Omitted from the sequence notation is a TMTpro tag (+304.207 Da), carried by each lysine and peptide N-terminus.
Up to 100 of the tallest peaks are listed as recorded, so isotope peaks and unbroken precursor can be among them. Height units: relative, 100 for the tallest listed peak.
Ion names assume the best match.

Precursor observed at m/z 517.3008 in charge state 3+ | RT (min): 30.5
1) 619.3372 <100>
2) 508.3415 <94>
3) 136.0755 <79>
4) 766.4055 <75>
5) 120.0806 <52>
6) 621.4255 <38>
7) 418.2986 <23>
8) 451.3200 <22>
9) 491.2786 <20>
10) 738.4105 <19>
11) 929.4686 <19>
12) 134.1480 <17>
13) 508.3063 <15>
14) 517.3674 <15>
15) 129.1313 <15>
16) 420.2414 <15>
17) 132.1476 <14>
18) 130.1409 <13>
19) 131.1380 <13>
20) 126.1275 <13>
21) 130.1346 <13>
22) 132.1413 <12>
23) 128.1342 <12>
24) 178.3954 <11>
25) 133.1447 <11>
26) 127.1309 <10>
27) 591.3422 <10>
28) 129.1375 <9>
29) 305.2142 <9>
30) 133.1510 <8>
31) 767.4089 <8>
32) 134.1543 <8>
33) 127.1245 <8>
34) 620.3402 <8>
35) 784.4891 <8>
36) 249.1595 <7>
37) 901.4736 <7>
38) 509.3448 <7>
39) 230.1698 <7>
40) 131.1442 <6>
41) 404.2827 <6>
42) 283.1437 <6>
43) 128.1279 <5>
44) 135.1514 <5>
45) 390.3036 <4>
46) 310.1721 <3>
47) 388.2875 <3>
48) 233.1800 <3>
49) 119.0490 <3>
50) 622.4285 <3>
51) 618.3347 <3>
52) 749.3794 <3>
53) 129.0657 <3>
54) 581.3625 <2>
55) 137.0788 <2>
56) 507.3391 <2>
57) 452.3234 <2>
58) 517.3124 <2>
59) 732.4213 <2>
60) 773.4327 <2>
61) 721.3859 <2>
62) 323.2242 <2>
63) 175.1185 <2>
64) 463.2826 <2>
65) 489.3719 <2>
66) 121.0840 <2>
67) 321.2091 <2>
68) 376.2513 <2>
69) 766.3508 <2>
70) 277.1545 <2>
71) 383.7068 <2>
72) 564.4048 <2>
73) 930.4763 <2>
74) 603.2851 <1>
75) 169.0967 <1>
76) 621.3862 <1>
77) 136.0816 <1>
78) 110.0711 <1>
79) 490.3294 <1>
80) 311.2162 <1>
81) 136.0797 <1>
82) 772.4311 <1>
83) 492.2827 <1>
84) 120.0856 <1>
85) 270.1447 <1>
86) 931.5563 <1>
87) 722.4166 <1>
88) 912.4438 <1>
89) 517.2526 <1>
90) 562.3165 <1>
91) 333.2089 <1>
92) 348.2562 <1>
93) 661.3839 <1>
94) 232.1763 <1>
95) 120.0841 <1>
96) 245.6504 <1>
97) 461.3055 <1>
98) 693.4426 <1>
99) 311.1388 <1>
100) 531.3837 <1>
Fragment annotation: 619.3372: b3, 508.3415: y2, 136.0755: immonium Y, 766.4055: b4, 120.0806: immonium F, 621.4255: y3, 451.3200: y1, 491.2786: b2, 738.4105: a4, 929.4686: b5, 134.1480: reporter, 129.1313: reporter, 420.2414: b1, 132.1476: reporter, 130.1409: reporter, 131.1380: reporter, 126.1275: reporter, 130.1346: reporter, 132.1413: reporter, 128.1342: reporter, 133.1447: reporter, 127.1309: reporter, 591.3422: a3, 129.1375: reporter, 305.2142: whole tag, 133.1510: reporter, 767.4089: b4 M+1, 134.1543: reporter, 127.1245: reporter, 620.3402: b3 M+1, 784.4891: y4, 249.1595: int. YL-CO, 901.4736: a5, 509.3448: y2 M+1, 131.1442: reporter, 283.1437: int. FY-CO, 128.1279: reporter, 135.1514: reporter, 622.4285: y3 M+1, 749.3794: b4-NH3, 137.0788: immonium Y M+1, 452.3234: y1 M+1, 463.2826: a2, 121.0840: immonium F M+1, 277.1545: int. YL, 930.4763: b5 M+1, 490.3294: y2-H2O, 311.2162: y3²⁺, 492.2827: b2 M+1, 931.5563: y5, 912.4438: b5-NH3, 311.1388: int. FY
Matches:
1. DAQFYLGK (0.99)
Modifications: only the fixed ones
Calculated mass: 1548.8797 Da
Precursor mass error: +0.5 ppm
Protein: Large ribosomal subunit protein eL33A (RPL33A, P05744)
Residues: 40-47
Protein's organism: Saccharomyces cerevisiae
Order not shown by the fragments: none

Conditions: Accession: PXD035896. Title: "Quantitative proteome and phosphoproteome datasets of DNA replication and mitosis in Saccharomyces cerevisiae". Organism: Saccharomyces cerevisiae. The study profiles proteome and phosphoproteome changes during S-phase progression and mitotic arrest in budding yeast. Triplicate cultures were synchronized in G1 with alpha factor and released into fresh medium (harvested at 30 and 40 min, early and late S-phase) or into nocodazole (harvested at 90 min, mitotic arrest). Samples were multiplexed with TMT isobaric tags. Cells harvested by centrifugation, rinsed with 20% TCA, digested, TMT-labelled and multiplexed; proteome and phosphopeptide-enriched fractions analysed on Orbitrap Fusion Lumos and Orbitrap Eclipse. Sample details: strain: W303; material: cells; genotype: wild type; medium: YEPD (yeast extract, peptone, glucose); method: TMT isobaric labelling. enzyme=trypsin. Frag. method: HCD.